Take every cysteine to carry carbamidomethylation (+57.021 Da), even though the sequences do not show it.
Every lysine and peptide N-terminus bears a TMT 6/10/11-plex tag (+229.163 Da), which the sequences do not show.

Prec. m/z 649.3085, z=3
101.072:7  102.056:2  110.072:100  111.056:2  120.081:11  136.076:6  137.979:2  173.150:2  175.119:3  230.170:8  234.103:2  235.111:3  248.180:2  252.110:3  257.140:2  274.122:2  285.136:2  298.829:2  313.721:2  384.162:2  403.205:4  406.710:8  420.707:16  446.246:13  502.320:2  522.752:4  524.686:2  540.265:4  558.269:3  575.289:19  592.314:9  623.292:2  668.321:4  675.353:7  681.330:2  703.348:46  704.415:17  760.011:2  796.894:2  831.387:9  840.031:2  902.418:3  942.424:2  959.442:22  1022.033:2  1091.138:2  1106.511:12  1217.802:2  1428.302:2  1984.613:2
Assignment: TDEQHFGAYQHNGGR - very strong
Elemental formula: C80[13C]4H121N26[15N]O27 | Calculated monoisotopic mass: 1944.9030 Da | Intensity explained: 80% | Backbone bonds with an ion: 11 of 14 | Neutral mass: 1944.904 Da
Peak identities: 101.072 = imm Q; 102.056 = imm E; 110.072 = imm H; 120.081 = imm F; 136.076 = imm Y; 175.119 = y1; 230.170 = tag ion; 252.110 = internal HN; 257.140 = internal HF-CO; 285.136 = internal HF; 403.205 = y4; 420.707 = b5^2; 446.246 = b2; 522.752 = b7^2; 540.265 = y5; 558.269 = b8^2; 575.289 = b3; 668.321 = y6; 675.353 = a4; 703.348 = b4; 831.387 = y7; 902.418 = y8; 942.424 = y9-NH3; 959.442 = y9; 1106.511 = y10

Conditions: Proteins were subjected to digestion with trypsin. For these measurements the instrument was Q Exactive and fragmentation was done by HCD.